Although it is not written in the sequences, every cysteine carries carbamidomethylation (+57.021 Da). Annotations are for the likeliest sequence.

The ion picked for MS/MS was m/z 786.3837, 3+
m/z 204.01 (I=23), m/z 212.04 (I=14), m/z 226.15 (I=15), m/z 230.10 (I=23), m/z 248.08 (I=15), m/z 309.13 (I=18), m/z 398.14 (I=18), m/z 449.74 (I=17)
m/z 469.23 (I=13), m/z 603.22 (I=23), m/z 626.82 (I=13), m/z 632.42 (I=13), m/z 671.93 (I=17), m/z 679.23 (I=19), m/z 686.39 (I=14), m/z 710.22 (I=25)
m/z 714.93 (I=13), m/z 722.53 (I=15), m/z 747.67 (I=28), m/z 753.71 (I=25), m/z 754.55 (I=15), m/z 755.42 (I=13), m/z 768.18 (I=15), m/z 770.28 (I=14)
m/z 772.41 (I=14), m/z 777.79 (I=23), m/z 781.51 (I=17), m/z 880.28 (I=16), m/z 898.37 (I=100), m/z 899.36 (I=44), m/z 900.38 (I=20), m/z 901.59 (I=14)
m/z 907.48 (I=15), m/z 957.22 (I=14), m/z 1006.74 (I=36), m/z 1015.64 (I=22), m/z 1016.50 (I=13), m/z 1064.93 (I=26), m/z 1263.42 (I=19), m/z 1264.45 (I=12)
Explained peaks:
248.08  y2+
603.22  y5+
898.37  y8+
449.74  y8++
626.82  y11++
1064.93  y20++
230.10  b2+
781.51  y15-H3PO4++
212.04  b2-H2O+
309.13  b3-H2O+
1006.74  b20-H3PO4++
710.22  y20+++ or y12++
1015.64  y20-H3PO4++ or y19++
899.36  y8+ iso1
Sequence: TKPTQAAGPSS[+79.9663]PQKPPTPEETK (prob. 80%); or TKPTQAAGPS[+79.9663]SPQKPPTPEETK (prob. 15%)
From protein: DNA repair protein XRCC1 (XRCC1, P18887)
Species: Homo sapiens
Neutral mass: 2356.129 Da

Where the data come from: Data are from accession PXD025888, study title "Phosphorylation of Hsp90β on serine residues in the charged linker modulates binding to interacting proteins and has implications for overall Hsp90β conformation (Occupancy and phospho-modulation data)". The sample was sourced from Homo sapiens. Note that the instrument was Orbitrap Fusion. Fragment masses are of low resolution, good to about 0.5 m/z.